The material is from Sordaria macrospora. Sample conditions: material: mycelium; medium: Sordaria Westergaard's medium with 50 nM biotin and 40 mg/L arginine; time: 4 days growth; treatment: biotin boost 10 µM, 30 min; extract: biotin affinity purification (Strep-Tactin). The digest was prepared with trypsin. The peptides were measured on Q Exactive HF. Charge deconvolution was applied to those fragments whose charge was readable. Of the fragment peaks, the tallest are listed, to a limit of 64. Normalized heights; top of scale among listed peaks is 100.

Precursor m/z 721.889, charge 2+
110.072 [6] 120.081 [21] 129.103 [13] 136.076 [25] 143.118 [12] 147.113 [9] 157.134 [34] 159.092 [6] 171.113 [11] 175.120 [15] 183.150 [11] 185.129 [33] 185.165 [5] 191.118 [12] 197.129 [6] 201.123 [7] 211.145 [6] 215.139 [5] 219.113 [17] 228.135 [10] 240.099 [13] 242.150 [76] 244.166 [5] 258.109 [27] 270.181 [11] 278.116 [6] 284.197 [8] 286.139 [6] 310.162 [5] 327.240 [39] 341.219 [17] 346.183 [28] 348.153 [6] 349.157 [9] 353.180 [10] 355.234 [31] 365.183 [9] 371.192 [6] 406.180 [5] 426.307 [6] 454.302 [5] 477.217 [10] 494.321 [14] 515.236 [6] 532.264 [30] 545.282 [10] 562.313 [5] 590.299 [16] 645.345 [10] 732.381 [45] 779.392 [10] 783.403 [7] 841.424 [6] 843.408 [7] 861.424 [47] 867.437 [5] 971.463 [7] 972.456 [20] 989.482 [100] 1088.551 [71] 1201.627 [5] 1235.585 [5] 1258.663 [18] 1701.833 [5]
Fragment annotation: [(143.118, "int LG-CO"), (157.134, "a2"), (159.092, "immonium W"), (171.113, "int LG"), (175.120, "y1"), (185.129, "b2"), (201.123, "int SL"), (228.135, "int VQ"), (240.099, "int QE-H2O"), (242.150, "b3"), (258.109, "int QE"), (270.181, "int GLV"), (284.197, "int LGL"), (327.240, "a4"), (341.219, "int LVQ"), (346.183, "y3"), (355.234, "b4"), (426.307, "a5"), (454.302, "b5"), (515.236, "y4-NH3"), (532.264, "y4"), (645.345, "y5"), (732.381, "y6"), (843.408, "y7-H2O"), (861.424, "y7"), (971.463, "y8-H2O"), (972.456, "y8-NH3"), (989.482, "y8"), (1088.551, "y9"), (1201.627, "y10"), (1258.663, "y11")]
ID: ALGLVQESLWGNR
Reliability: 99%
Share of listed intensity explained: 72%; Bond coverage: 10 of 12; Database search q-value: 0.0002; Source protein: Uncharacterized protein (SMACR_01372, A0A8S8ZR25); Location: 378-390; Residues the ladder does not order: A1-L2, G11-N12